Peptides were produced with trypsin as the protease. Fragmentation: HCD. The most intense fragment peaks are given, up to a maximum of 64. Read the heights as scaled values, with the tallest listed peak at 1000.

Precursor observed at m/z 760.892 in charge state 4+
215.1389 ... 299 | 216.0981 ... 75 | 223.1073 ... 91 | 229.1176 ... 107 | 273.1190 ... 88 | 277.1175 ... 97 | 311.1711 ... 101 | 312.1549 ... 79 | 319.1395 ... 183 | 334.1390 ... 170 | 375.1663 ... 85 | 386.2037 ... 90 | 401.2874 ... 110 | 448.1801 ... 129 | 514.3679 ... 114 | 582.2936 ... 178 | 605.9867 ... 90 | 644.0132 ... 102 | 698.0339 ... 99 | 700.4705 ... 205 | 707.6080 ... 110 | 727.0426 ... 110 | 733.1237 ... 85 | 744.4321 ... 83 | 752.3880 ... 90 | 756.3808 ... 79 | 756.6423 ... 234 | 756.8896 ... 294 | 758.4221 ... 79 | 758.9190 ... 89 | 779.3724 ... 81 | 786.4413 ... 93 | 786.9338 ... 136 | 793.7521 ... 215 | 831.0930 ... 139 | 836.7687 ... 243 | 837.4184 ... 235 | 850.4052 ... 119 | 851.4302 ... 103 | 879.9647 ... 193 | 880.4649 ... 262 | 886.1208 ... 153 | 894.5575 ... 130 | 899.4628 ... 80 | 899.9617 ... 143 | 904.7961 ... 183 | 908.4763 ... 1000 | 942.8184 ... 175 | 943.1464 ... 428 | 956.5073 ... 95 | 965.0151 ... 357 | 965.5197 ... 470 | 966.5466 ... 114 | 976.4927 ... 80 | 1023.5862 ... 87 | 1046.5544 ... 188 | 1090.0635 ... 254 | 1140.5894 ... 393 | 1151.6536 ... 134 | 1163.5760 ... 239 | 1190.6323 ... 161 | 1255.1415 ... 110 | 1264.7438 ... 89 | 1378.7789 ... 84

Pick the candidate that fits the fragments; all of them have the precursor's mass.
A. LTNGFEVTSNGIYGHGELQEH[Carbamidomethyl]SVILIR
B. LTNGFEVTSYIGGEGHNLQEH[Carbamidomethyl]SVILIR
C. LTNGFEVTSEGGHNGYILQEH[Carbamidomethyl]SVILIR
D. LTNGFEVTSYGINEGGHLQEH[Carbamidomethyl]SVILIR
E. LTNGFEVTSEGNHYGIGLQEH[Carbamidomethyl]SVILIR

Pick B, LTNGFEVTSYIGGEGHNLQEH[Carbamidomethyl]SVILIR.

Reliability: fairly high
Labelled peaks: 401.2874 y3 +LIR | 514.3679 y4 +I | 700.4705 y6 +SV | 894.5575 y7 +H[Carbamidomethyl] | 1023.5862 y8 +E | 1151.6536 y9 +Q | 1264.7438 y10 +L | 1378.7789 y11 +N | 758.4221 y12^2 +H | 786.9338 y13^2 +G | 879.9647 y15^2 +GE | 908.4763 y16^2 +G | 605.9867 y16^3 | 965.0151 y17^2 +I | 1046.5544 y18^2 +Y | 698.0339 y18^3 | 1090.0635 y19^2 +S | 727.0426 y19^3 | 1140.5894 y20^2 +T | 793.7521 y21^3 +V | 836.7687 y22^3 +E | 904.7961 y24^3 +GF | 942.8184 y25^3 +N | 976.4927 y26^3 +T | 215.1389 b2 +LT | 386.2037 b4 +NG | 899.4628 y16-H2O^2 | 899.9617 y16-NH3^2 | 956.5073 y17-NH3^2 | 311.1711 b3-H2O | 312.1549 b3-NH3 | 756.6423 precursor-NH3^4 | 216.0981 int(TN) | 229.1176 int(EV) | 273.1190 int(TNG) | 277.1175 int(FE) | 319.1395 int(NGF) | 334.1390 int(GFE) | 448.1801 int(NGFE) | 756.8896 precursor-NH3^4 13C | 758.9190 y12^2 13C | 880.4649 y15^2 13C | 943.1464 y25^3 13C | 965.5197 y17^2 13C